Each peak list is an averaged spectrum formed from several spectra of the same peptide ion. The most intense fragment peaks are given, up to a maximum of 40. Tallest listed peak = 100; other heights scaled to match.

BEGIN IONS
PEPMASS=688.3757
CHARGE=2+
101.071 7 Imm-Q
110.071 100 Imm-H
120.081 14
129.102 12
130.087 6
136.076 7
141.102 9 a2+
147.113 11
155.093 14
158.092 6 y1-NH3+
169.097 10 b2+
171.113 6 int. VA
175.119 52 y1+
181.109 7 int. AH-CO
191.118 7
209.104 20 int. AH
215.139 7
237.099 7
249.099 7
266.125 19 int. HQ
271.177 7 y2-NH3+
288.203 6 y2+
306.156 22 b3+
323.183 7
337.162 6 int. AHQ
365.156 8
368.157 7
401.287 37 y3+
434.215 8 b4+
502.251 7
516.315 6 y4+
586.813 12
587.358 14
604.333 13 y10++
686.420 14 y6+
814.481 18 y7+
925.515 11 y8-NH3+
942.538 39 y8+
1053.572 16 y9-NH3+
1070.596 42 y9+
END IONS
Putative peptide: PAHQQQVADILR
Reliability: very strong
Mods: none; Formula: C59H98N20O18; Source protein: Fumarate hydratase class I, aerobic (fumA, P0AC33); Residues: 64-75; Order not fixed by the main ion series: P1-A2, V7-A8

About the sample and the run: Material from Escherichia coli was analysed. Fragmented by HCD.